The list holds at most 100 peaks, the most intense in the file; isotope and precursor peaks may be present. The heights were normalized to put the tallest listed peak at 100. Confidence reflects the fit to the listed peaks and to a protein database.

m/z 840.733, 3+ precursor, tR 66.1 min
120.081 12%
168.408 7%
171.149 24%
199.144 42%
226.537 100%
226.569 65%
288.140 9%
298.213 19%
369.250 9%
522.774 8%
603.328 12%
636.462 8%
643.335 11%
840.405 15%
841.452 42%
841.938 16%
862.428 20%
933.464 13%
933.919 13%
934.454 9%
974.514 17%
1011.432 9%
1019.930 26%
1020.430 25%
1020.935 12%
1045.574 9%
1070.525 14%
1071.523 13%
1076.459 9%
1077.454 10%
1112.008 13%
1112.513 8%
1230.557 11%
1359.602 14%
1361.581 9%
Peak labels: y6 = 603.328, y8 = 862.428, y9 = 933.464, y10 = 1070.525, y11 = 1230.557, y12 = 1359.602, y16++ = 933.919, y18++ = 1019.930, y19++ = 1076.459, y20++ = 1112.008, b2 = 199.144, b3 = 298.213, b4 = 369.250, y18-NH3++ = 1011.432, a2 = 171.149, y18++ M+1 = 1020.430, y18++ M+2 = 1020.935, y10 M+1 = 1071.523, y20++ M+1 = 1112.513
Matches:
- VVVALGDYMNVEC(+57.02)HAC(+57.02)VGGTNVR, 0.99
Chemical formula: C105H170N32O34S3 | Cleavages seen: 11 of 22 | Observed mass: 2519.177 Da

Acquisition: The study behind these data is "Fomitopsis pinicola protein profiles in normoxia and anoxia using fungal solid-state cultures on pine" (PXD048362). The sample material stems from Fomitopsis pinicola. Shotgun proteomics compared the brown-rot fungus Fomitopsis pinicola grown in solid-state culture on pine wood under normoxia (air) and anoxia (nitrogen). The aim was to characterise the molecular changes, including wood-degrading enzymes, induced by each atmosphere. Digestion of the proteins employed trypsin. What were the spectra measured on? Orbitrap Exploris 480.